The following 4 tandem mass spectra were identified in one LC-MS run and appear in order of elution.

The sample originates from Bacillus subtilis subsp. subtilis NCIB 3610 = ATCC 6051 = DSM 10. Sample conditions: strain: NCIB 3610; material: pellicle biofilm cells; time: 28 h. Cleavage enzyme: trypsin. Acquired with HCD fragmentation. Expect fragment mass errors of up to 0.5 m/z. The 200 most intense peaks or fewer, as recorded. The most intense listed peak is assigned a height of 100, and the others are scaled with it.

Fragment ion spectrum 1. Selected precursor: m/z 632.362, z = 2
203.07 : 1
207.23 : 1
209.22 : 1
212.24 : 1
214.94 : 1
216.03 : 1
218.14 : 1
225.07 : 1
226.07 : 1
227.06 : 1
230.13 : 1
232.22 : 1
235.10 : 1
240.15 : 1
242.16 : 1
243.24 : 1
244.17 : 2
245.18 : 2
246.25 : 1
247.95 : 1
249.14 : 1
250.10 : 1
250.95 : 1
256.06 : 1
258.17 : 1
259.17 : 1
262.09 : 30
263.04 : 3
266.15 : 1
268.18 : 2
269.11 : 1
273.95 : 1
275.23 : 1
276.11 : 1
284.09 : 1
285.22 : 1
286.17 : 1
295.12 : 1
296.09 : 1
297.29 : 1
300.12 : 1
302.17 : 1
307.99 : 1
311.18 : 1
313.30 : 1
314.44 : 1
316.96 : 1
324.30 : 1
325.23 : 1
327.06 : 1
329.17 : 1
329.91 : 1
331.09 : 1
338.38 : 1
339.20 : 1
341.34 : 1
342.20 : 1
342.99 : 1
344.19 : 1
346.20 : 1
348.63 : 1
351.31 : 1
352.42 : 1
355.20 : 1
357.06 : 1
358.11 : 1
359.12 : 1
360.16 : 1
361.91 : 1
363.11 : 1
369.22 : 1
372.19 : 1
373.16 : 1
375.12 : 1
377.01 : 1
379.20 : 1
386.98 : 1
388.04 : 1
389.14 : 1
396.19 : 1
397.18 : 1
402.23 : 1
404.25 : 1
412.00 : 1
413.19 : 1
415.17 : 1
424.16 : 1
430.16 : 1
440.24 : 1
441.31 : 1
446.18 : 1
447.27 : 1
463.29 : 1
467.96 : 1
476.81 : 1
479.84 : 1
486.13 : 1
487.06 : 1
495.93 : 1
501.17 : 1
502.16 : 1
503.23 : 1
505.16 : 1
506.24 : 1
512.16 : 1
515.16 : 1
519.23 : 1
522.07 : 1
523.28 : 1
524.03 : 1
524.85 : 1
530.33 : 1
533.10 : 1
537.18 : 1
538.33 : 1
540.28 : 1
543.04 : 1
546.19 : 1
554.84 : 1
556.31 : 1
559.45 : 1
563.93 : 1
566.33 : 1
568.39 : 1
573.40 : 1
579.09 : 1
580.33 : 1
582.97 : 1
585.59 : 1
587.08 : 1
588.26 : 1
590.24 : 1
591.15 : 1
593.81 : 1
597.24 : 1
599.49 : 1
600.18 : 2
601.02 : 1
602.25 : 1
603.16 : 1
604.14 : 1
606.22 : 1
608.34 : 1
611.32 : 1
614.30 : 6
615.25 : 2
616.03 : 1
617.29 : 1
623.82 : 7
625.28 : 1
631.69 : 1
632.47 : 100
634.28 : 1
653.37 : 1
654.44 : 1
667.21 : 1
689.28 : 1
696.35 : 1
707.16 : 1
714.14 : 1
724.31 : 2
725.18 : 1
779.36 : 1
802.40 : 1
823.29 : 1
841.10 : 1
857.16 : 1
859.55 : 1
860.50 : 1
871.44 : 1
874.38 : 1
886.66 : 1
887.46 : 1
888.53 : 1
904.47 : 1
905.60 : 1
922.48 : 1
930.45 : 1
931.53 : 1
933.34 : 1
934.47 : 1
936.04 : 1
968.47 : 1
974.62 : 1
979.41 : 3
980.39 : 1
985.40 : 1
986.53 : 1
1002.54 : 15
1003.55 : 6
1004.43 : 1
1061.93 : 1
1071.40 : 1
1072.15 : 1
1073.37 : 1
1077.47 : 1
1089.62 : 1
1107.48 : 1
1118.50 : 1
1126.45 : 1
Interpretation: KRGVVIAYDSR, probability 0.99
Peak labels: y2+ at 262.09 | b9+ at 1002.54 | b9+ isotope at 1003.55 | y9+ at 979.41 | b2-NH3+ at 268.18 | y2-NH3+ at 245.18 | y2-H2O+ at 244.17 | y9+ isotope at 980.39 | y7+ at 823.29 | y10++ at 568.39 | b2+ at 285.22 | y5+ at 611.32 | b9-NH3+ at 985.40 | b3+ at 342.20 | y8+ at 922.48 | b6+ at 653.37 | y3-NH3+ at 360.16 | b8+ at 887.46 | b9-NH3+ isotope at 986.53 | b6+ isotope at 654.44 | b8+ isotope at 888.53

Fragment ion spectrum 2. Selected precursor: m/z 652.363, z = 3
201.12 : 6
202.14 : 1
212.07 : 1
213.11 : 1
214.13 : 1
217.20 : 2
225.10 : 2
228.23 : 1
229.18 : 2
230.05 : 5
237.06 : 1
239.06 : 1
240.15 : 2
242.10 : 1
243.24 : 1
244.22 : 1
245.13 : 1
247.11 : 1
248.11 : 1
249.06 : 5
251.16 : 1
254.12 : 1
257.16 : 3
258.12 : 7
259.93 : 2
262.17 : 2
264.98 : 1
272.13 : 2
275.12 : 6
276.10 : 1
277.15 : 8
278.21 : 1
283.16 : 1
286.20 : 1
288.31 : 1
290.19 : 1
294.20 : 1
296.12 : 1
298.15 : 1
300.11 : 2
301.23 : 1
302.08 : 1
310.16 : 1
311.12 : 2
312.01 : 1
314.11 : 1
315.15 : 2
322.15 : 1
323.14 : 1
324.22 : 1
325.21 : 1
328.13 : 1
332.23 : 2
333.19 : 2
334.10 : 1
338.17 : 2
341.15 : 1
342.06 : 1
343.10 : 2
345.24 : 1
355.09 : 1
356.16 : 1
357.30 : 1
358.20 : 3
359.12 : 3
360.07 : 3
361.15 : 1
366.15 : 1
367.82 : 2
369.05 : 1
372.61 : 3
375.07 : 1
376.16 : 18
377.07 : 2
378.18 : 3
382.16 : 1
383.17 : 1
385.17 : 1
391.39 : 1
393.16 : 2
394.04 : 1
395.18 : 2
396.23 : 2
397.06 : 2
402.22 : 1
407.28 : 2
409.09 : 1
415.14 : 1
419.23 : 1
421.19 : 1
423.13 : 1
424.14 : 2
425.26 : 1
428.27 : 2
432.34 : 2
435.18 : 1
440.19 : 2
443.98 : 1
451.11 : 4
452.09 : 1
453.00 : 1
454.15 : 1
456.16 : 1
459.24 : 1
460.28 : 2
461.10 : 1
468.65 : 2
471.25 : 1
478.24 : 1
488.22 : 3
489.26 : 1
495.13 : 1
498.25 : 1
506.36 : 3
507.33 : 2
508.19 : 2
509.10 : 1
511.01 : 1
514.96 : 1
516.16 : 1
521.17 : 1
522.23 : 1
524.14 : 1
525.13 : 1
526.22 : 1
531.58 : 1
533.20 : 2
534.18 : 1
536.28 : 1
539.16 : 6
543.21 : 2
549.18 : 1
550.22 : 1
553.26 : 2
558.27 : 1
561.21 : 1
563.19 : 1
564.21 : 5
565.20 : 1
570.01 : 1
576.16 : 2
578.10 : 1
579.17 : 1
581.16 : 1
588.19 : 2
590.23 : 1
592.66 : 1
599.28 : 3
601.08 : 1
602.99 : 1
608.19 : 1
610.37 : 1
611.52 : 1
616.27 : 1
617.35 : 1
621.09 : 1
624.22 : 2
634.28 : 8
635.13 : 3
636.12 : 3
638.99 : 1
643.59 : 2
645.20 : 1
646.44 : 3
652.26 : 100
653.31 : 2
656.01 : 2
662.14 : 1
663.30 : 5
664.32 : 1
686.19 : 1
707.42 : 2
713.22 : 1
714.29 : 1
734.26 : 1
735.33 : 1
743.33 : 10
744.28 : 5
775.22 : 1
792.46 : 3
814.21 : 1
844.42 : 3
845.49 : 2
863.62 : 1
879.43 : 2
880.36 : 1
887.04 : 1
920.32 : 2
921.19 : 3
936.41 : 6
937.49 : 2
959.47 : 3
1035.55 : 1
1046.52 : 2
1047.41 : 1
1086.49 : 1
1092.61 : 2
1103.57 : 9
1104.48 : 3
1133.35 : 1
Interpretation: HSIIIVAEGVGSGVEFGKR, probability 0.99
Peak labels: y9+ at 936.41 | b11++ at 539.16 | b5+ at 564.21 | b6+ at 663.30 | b4+ at 451.11 | y3+ at 360.07 | y5+ at 636.12 | y9++ at 468.65 | y9+ isotope at 937.49 | b6++ at 332.23 | y3-NH3+ at 343.10 | y8+ at 879.43 | b9+ at 920.32 | b8++ at 432.34 | b7+ at 734.26 | b4+ isotope at 452.09 | b6+ isotope at 664.32 | b5+ isotope at 565.20 | y8+ isotope at 880.36

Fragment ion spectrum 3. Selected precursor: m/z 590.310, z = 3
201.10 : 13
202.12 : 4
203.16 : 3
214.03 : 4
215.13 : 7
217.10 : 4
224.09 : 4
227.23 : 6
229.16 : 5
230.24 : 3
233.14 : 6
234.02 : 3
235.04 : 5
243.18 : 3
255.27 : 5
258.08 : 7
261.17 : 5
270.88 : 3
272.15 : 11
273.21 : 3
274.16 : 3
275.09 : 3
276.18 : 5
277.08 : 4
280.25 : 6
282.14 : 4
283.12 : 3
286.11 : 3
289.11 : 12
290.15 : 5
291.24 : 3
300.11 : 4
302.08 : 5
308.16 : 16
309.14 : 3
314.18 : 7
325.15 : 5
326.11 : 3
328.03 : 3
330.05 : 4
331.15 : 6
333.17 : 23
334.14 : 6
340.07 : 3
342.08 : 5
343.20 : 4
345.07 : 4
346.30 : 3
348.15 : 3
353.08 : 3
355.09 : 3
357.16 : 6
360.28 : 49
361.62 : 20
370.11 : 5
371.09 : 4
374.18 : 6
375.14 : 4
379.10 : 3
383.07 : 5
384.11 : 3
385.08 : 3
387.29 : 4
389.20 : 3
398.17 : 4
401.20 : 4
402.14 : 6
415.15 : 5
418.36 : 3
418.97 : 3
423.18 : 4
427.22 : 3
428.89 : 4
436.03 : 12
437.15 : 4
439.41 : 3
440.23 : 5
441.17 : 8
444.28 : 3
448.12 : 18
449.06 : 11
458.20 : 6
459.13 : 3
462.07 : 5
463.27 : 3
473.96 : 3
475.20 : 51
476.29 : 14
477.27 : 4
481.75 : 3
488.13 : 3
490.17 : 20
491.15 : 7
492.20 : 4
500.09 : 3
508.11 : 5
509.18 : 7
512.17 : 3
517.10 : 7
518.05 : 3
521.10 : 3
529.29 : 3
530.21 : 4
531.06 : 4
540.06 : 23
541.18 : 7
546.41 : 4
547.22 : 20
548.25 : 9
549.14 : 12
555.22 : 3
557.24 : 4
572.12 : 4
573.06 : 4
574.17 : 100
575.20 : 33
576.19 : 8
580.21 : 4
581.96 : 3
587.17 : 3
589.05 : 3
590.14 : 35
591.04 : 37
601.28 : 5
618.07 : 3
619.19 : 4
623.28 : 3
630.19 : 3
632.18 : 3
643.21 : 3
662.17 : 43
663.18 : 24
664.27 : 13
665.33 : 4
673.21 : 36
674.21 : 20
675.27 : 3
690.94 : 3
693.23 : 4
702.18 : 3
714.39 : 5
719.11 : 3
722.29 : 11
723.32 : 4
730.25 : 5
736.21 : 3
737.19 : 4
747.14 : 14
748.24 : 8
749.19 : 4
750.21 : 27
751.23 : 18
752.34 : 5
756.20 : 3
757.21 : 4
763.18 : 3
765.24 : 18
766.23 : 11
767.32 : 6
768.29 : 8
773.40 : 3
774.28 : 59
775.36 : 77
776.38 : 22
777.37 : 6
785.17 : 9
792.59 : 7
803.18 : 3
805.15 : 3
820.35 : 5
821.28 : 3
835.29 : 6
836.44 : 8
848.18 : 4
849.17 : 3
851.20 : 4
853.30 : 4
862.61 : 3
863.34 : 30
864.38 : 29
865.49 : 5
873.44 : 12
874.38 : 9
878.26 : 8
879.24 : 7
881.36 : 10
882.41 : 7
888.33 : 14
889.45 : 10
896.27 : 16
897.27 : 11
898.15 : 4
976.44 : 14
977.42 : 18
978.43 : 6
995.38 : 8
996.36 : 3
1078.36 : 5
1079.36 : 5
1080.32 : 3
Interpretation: EAGIHPYILLDVDGEK, probability 0.99
Peak labels: y7+ at 775.36 | y6+ at 662.17 | y6+ isotope at 663.18 | y3+ at 333.17 | y7+ isotope at 776.38 | y5+ at 547.22 | b5-H2O+ at 490.17 | y4+ at 448.12 | b9-H2O+ at 976.44 | y8+ at 888.33 | b2+ at 201.10 | b8+ at 881.36 | y14++ at 785.17 | y5+ isotope at 548.25 | b7+ at 768.29 | b5-H2O+ isotope at 491.15 | b8+ isotope at 882.41

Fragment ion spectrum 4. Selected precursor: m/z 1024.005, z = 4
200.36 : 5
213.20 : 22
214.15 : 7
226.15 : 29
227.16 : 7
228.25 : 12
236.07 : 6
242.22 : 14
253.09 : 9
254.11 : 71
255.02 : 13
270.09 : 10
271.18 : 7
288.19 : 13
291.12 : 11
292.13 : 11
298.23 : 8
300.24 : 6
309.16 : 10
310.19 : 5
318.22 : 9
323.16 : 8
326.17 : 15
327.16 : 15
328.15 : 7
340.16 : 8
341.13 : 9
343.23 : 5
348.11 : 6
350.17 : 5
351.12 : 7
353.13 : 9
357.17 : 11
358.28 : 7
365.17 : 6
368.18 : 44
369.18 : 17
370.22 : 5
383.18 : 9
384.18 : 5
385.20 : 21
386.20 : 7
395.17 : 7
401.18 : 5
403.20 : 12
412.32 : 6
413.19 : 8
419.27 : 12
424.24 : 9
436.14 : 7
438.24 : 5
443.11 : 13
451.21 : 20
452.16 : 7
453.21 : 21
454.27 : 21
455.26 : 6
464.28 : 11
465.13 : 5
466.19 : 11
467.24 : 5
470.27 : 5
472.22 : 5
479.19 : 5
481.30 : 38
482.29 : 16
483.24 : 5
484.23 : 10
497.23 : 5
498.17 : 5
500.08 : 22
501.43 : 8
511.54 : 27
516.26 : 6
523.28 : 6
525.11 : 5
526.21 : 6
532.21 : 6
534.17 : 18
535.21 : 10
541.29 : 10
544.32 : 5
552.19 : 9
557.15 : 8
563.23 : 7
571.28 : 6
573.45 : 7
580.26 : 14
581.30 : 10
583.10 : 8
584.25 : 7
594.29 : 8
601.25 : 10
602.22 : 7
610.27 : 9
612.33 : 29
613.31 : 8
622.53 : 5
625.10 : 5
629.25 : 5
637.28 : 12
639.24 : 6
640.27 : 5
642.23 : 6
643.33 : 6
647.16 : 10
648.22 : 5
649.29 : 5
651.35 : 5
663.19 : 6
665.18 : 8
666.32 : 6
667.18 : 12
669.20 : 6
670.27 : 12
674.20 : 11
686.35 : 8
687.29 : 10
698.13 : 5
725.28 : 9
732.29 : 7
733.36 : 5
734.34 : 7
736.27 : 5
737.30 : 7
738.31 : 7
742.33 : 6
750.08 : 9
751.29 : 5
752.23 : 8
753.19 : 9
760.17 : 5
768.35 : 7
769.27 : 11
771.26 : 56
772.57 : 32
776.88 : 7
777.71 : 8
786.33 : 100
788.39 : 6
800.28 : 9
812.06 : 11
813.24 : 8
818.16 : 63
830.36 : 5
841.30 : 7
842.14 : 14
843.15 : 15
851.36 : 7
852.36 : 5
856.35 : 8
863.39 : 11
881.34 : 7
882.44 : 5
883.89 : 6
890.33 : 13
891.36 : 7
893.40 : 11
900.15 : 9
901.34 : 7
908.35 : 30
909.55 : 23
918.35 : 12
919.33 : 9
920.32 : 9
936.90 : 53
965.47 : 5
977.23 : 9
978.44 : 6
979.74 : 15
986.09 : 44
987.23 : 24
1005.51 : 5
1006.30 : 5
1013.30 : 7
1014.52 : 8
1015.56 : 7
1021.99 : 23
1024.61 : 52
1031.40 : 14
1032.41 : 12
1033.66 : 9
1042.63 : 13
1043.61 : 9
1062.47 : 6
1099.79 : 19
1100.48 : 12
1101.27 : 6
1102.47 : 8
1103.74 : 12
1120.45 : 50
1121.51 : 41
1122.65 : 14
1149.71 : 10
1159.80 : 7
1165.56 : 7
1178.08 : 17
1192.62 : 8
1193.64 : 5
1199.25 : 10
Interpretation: GPVMDTWMIKPDISAPGVNIVSTIPTHDPDHPYGYGSK, probability 0.99
Peak labels: b14++ or y14++ at 786.33 | b3+ at 254.11 | y23+++ at 818.16 | y7+ at 771.26 | y10+ at 1120.45 | y18++ at 986.09 | y10+ isotope at 1121.51 | y8+ at 908.35 | a3+ at 226.15 | b5+ at 500.08 | y4+ at 454.27 | b4+ at 385.20 | y20++ at 1099.79 | b9+ at 1031.40 | b10++ at 580.26 | y19++ at 1042.63 | b8+ at 918.35 | b9+ isotope at 1032.41 | y3+ at 291.12 | b7-H2O+ at 769.27 | y6+ at 674.20 | b6+ at 601.25 | b8+ isotope at 919.33 | b4+ isotope at 386.20 | y4+ isotope at 455.26